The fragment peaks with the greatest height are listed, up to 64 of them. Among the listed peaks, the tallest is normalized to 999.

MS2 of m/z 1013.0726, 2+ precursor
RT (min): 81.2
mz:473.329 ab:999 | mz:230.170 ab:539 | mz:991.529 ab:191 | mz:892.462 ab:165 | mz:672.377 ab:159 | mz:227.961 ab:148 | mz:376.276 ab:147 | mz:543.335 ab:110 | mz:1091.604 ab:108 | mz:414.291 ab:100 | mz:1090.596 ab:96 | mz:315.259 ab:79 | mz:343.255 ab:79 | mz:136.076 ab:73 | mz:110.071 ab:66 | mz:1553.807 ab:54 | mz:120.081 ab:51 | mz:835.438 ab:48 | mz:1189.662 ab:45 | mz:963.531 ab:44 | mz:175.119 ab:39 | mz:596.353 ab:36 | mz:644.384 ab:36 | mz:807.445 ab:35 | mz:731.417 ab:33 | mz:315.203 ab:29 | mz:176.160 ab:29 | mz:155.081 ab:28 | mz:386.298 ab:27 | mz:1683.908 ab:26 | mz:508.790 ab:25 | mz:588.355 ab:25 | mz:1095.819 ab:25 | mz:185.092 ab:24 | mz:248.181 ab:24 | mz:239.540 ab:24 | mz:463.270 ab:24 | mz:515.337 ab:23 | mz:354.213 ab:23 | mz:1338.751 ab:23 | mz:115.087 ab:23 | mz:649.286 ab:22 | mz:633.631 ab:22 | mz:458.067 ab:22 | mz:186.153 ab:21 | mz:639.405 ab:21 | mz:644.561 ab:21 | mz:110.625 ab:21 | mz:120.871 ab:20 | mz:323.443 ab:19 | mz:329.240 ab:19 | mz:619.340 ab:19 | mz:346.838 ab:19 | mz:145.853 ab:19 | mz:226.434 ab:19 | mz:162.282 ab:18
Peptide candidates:
1. [+229.1629]-IAEEYGVVVTFDPK[+229.1629] [high]
Mods: a TMT 6/10/11-plex tag on the N-terminus and a TMT 6/10/11-plex tag on K14
Molecular formula: C89[13C]8H151N17[15N]2O27
Monoisotopic mass: 2024.1236 Da
Mass error: +3.5 ppm
Explained intensity: 76%
Backbone bonds with an ion: 12 of 13
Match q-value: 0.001
Protein: Glutamine synthetase 1, mitochondrial (Gs1, P20477)
Taxon: Drosophila melanogaster
Precursor neutral mass: 2024.131 Da
Identified fragments: 376.276 -> y1, 473.329 -> y2, 588.355 -> y3, 343.255 -> b1, 414.291 -> b2, 543.335 -> b3, 672.377 -> b4, 835.438 -> b5, 892.462 -> b6, 991.529 -> b7, 1090.596 -> b8, 1189.662 -> b9, 315.259 -> a1, 386.298 -> a2, 515.337 -> a3, 644.384 -> a4, 807.445 -> a5, 963.531 -> a7, 120.081 -> Imm-F, 136.076 -> Imm-Y, 230.170 -> whole tag, 1091.604 -> b8 isotope

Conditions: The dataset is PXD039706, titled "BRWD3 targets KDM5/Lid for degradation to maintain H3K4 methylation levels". Sample origin: Drosophila melanogaster. Recorded for this sample: material: embryos; time: 18-24 h after egg laying; extract: anti-HA immunoprecipitation; mixed conditions: BRWD3-HA IP and Oregon-R control IP, 3 replicates each. Proteins were cut into peptides with trypsin. Fragmentation by HCD; spectra measured on Orbitrap Fusion.